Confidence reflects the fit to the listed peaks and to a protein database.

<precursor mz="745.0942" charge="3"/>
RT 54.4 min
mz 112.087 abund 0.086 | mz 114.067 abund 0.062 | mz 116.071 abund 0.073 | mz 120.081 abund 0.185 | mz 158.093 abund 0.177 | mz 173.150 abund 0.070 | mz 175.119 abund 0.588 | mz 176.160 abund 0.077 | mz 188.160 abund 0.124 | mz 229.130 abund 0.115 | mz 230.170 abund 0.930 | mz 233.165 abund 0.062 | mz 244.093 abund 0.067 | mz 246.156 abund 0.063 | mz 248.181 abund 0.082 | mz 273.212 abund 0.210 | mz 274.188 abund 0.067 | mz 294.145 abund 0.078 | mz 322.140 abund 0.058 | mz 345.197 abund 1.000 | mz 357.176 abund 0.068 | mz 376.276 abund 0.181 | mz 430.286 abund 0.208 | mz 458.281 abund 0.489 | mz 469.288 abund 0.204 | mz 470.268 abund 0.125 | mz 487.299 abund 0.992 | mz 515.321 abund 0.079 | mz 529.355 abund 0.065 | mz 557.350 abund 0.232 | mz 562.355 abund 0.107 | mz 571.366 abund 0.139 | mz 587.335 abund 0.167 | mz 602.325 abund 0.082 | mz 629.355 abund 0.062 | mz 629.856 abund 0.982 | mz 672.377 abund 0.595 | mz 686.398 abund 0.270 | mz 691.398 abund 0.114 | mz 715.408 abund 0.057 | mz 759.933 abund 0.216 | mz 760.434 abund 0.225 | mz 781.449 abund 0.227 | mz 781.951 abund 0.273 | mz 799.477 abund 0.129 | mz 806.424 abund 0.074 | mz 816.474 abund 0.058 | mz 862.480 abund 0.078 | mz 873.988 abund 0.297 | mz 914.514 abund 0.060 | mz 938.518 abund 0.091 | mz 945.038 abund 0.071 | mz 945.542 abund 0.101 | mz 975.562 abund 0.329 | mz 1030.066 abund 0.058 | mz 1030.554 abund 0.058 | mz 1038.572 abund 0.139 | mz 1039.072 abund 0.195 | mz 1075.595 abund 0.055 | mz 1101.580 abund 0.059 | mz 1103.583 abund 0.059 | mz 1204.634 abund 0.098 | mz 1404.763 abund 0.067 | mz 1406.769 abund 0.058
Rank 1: (tmt)-DLVDK(tmt)GGDIFLDQLAR, very strong, 99%
Modified residues: a TMT 6/10/11-plex tag on the N-terminus and a TMT 6/10/11-plex tag on K5
Molecular formula: C94[13C]8H167N23[15N]2O30
Calculated monoisotopic mass: 2232.2520 Da
Mass error: +3.9 ppm
Bonds covered: 12 of 15
Protein match: E3 ubiquitin-protein ligase HECTD1 (Hectd1, Q69ZR2)
Protein positions: 603-618
Protein's organism: Mus musculus
Neutral mass: 2232.261 Da
Peak annotations:
Imm-R-NH3	112.087
Imm-F	120.081
y1-NH3	158.093
y1	175.119
y2-NH3	229.130
intact tag	230.170
internal DQ	244.093
y2	246.156
b1	345.197
internal LDQ	357.176
a2	430.286
b2	458.281
y4-H2O	469.288
y4-NH3	470.268
y4	487.299
b5^2	515.321
a3	529.355
b3	557.350
internal DK(tmt)GG	587.335
y5	602.325
b8^2	629.856
b4	672.377
b9^2	686.398
y6	715.408
b10^2	759.933
b10^2+i	760.434
y12^2	781.449
y12^2+i	781.951
b11^2	816.474
y7	862.480
b12^2	873.988
y15^2	945.038
y15^2+i	945.542
y8	975.562
y11	1204.634

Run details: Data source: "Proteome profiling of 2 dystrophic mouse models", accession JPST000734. The sample was obtained from Mus musculus. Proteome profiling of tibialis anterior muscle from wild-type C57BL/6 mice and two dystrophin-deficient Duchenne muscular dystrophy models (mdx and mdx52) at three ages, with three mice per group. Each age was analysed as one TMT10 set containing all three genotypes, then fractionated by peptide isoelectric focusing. Protease for the digest: trypsin. The fragmentation method was HCD, and the measurements were made on Q Exactive.